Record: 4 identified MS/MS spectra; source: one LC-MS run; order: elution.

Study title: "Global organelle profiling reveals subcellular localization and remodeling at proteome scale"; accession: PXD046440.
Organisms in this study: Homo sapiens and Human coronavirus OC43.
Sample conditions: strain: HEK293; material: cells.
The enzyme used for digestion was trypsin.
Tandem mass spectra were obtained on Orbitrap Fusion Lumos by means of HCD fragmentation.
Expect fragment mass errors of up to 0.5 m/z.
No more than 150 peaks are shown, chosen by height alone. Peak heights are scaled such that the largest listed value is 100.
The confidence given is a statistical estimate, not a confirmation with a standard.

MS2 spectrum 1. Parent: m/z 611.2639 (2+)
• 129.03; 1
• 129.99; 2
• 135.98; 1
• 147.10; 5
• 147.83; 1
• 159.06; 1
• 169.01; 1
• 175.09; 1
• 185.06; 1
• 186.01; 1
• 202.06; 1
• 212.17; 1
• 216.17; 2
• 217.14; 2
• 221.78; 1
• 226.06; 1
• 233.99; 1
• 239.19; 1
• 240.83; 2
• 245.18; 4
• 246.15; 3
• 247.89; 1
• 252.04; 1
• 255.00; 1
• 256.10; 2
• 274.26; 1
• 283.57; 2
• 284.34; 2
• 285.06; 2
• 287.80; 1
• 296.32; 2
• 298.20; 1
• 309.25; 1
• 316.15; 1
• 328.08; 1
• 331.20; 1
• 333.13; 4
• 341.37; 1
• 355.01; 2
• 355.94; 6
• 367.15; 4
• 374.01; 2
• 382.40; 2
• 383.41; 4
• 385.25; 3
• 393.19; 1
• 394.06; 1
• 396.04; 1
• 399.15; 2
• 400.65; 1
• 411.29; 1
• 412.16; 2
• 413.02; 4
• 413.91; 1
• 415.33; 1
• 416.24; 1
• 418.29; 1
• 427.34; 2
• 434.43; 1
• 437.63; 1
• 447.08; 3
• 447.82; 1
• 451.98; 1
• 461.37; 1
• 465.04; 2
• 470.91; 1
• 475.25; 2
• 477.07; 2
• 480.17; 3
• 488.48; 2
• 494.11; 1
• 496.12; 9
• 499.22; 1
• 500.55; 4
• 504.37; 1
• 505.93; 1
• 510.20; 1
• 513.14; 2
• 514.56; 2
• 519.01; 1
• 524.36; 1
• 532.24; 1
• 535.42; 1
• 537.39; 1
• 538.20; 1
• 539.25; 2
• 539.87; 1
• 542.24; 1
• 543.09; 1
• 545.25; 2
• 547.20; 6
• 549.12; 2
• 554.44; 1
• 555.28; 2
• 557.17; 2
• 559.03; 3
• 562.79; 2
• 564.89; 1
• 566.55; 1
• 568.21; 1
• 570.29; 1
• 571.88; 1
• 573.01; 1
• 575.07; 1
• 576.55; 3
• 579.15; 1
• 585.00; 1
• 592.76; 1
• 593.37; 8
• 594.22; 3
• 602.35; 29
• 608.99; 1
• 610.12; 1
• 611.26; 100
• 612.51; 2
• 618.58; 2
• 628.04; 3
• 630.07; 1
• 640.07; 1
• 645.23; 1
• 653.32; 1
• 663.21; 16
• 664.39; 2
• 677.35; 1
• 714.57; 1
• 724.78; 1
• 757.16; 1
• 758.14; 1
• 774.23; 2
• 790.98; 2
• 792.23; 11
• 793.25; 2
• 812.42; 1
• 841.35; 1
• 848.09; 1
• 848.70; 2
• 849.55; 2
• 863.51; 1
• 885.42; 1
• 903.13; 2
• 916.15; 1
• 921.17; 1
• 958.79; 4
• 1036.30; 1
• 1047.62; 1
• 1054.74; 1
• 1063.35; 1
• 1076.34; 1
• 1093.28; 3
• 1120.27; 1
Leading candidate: QGDEESENSVK, very strong
Fragment matches: y1 (147.10); y3 (333.13); y4 (447.08); y6 (663.21); y7 (792.23); y9 (1036.30); y10 (1093.28); y10++ (547.20); b5 (559.03); b2-NH3 (169.01); b4-NH3 (413.02); b6-H2O (628.04); b7-H2O (757.16); prec-H2O++ (602.35); b4-NH3 iso1 (413.91); y6 iso1 (664.39); y7 iso1 (793.25)

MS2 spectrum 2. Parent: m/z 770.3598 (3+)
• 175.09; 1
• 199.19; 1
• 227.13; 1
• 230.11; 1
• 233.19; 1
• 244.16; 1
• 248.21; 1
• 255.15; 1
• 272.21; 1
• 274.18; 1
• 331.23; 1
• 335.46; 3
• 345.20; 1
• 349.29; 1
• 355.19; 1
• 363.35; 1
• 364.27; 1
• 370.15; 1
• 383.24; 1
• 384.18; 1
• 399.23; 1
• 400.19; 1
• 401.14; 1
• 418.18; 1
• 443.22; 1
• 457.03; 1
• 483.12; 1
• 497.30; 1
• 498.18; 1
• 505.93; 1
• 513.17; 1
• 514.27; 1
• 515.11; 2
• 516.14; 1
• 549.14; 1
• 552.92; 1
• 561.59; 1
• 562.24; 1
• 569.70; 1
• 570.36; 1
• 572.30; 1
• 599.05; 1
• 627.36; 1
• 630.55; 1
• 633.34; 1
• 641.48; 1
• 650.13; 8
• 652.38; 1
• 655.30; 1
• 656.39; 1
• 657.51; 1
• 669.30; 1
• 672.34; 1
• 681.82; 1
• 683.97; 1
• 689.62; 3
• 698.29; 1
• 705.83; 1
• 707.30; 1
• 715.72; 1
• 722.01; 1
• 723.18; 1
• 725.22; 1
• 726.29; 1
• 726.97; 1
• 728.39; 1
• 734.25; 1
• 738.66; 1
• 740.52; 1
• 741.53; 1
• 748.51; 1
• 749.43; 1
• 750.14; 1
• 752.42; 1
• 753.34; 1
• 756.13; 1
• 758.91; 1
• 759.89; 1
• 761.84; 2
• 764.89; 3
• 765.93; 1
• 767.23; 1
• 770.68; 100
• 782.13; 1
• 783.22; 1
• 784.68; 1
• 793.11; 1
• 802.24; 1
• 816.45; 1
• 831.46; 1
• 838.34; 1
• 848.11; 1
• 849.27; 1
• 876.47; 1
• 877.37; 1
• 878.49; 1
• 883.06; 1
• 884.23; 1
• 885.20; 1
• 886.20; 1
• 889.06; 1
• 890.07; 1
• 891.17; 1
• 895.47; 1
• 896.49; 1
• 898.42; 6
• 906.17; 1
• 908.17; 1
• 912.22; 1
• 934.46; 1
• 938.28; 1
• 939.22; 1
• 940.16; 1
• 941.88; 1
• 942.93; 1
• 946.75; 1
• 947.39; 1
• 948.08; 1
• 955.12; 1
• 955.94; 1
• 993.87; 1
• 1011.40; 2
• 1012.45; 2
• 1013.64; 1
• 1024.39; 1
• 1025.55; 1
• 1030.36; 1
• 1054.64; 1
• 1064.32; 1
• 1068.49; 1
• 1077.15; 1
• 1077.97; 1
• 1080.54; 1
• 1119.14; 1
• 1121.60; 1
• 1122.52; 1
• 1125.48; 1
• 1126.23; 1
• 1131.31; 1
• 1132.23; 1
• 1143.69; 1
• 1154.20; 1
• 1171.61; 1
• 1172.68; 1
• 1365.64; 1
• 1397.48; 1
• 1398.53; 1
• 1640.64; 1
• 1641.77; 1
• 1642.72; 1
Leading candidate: AGDRDPLGNDC[Carbamidomethyl]PEQDRLPQR, very strong
Fragment matches: y1 (175.09); y5 (669.30); y5++ (335.46); y7++ (457.03); y10++ (650.13); y15++ (898.42); y17+++ (689.62); b3 (244.16); b5 (515.11); b10 (1011.40); b13 (1397.48); b15 (1640.64); y5-NH3 (652.38); y7-NH3 (895.47); b5-NH3 (498.18); b5 iso1 (516.14); y7-NH3 iso1 (896.49); b10 iso1 (1012.45); b15 iso1 (1641.77)

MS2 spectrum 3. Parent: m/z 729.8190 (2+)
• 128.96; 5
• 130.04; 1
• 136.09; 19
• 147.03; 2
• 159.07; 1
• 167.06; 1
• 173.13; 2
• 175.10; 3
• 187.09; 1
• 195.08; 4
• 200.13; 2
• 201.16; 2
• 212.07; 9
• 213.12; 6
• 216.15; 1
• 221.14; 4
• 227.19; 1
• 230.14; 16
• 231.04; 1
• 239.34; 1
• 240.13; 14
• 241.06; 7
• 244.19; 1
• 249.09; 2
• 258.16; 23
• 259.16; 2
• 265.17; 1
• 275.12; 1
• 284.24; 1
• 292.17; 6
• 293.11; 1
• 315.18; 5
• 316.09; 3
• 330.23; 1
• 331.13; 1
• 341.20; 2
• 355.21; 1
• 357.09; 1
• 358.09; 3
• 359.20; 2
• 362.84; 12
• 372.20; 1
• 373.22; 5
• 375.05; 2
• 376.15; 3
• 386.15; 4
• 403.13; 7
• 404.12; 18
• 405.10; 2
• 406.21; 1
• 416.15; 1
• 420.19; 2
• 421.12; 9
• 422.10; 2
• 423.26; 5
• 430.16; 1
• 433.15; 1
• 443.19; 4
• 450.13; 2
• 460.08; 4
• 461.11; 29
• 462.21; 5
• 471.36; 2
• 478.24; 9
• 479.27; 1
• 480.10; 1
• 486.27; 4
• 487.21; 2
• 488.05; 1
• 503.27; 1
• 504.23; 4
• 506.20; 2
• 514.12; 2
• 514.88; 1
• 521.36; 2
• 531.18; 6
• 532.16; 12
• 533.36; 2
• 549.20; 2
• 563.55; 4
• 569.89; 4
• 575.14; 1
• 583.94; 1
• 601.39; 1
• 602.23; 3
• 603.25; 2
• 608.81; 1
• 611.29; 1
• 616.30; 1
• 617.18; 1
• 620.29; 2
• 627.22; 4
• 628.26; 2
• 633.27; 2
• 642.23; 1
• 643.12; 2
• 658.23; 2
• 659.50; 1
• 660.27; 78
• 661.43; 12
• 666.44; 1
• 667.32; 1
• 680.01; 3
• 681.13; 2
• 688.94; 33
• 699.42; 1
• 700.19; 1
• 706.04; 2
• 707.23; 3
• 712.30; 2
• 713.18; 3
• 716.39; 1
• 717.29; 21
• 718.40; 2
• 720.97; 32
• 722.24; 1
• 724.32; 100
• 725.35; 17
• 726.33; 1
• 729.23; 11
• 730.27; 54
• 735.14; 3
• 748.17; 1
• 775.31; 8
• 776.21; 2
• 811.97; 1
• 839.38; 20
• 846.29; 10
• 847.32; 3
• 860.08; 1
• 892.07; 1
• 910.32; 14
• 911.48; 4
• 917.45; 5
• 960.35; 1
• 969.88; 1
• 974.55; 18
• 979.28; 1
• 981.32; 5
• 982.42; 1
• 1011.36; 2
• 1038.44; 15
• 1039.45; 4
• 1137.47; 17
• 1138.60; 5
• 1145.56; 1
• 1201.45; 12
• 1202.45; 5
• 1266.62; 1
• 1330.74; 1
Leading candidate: QEYGAADPGFTM[Oxidation]R, very strong
Fragment matches: y1 (175.10); y3 (423.26); y5 (627.22); y6 (724.32); y6++ (362.84); y7 (839.38); y7++ (420.19); y8 (910.32); y10 (1038.44); y11 (1201.45); b2 (258.16); b3 (421.12); b4 (478.24); b5 (549.20); b7 (735.14); b11 (1137.47); b2-H2O (240.13); b3-H2O (403.13); b3-NH3 (404.12); b4-H2O (460.08); b4-NH3 (461.11); b5-H2O (531.18); b5-NH3 (532.16); b6-H2O (602.23); b7-H2O (717.29); a2 (230.14); prec-H2O++ (720.97); immonium Y (136.09); b3 iso1 (422.10); b4-NH3 iso1 (462.21); b4 iso1 (479.27); b5-NH3 iso1 (533.36); y5 iso1 (628.26); b7-H2O iso1 (718.40); y6 iso1 (725.35); y8 iso1 (911.48); y10 iso1 (1039.45); b11 iso1 (1138.60); y11 iso1 (1202.45)

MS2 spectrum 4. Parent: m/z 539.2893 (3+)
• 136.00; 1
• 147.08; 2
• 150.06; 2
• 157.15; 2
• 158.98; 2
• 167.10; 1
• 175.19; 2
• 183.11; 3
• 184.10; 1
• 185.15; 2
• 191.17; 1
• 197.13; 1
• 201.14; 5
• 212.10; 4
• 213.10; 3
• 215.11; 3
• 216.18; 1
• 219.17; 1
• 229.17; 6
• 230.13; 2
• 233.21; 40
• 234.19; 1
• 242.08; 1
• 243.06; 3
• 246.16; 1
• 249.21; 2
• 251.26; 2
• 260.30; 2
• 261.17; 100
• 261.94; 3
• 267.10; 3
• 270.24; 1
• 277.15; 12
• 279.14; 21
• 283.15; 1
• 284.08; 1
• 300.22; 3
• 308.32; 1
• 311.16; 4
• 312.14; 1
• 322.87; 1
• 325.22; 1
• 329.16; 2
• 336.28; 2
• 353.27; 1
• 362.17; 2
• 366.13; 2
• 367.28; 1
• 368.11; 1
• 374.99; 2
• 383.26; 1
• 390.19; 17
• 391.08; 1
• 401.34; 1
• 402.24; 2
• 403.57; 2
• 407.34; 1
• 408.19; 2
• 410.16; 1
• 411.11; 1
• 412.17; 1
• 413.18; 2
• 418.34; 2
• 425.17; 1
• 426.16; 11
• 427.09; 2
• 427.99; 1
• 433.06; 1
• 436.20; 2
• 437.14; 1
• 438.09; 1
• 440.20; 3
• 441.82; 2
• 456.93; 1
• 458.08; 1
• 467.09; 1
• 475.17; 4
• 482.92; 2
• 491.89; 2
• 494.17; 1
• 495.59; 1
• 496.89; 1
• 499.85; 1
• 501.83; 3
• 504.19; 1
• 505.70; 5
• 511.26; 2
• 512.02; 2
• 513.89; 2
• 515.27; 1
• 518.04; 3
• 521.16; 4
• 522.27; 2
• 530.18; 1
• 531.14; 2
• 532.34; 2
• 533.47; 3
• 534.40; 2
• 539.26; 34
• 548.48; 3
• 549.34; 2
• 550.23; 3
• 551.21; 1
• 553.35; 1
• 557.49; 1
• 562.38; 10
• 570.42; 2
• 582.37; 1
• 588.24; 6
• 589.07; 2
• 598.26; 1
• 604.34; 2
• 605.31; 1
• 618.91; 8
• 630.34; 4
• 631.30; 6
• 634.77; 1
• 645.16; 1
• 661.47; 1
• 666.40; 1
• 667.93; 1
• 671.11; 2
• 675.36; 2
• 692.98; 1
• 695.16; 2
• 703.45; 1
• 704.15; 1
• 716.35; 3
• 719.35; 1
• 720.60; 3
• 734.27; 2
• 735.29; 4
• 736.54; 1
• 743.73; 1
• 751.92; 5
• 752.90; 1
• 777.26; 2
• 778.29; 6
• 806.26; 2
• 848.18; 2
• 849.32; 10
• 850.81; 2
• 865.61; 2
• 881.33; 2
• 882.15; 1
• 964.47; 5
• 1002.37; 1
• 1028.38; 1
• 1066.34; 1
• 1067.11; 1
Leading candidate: IAVHEPSFM[Oxidation]ISQLK, strong
Fragment matches: y2 (260.30); y4 (475.17); y5 (588.24); y13++ (751.92); b2 (185.15); b5 (550.23); y2-NH3 (243.06); b10-H2O++ (562.38); y5 iso1 (589.07)